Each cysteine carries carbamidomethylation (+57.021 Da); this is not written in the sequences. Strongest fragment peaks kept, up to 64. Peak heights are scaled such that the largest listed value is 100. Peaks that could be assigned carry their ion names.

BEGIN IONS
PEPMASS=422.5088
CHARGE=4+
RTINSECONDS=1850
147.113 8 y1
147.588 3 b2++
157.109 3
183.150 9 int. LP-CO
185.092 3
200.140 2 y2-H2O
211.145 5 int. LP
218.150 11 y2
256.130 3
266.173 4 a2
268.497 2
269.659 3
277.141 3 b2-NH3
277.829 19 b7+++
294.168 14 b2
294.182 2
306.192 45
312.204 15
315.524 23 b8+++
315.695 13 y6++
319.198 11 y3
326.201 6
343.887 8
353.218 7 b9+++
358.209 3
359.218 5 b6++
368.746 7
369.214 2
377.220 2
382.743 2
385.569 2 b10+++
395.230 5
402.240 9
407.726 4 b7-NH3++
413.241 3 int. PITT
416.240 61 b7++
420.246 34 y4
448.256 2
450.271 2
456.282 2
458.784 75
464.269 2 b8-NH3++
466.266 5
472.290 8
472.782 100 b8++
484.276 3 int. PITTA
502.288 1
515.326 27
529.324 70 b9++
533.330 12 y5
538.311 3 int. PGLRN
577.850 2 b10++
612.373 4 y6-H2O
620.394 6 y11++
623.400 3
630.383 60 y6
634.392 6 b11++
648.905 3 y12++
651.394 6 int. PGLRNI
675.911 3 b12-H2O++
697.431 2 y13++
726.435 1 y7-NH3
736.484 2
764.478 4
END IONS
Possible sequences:
- RHPGLRNILPITTAK (0.99)
Precursor mass error: +0.5 ppm | Bonds covered: 12 of 14 | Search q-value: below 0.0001 | Neutral mass: 1686.006 Da | Order not fixed by the main ion series: R1-H2, L5-R6

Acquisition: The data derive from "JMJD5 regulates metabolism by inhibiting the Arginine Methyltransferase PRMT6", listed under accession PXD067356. The study covers Homo sapiens and Mus musculus. Enzyme used for proteolysis: trypsin. The spectra come from Orbitrap Fusion Lumos, and fragmentation was by HCD.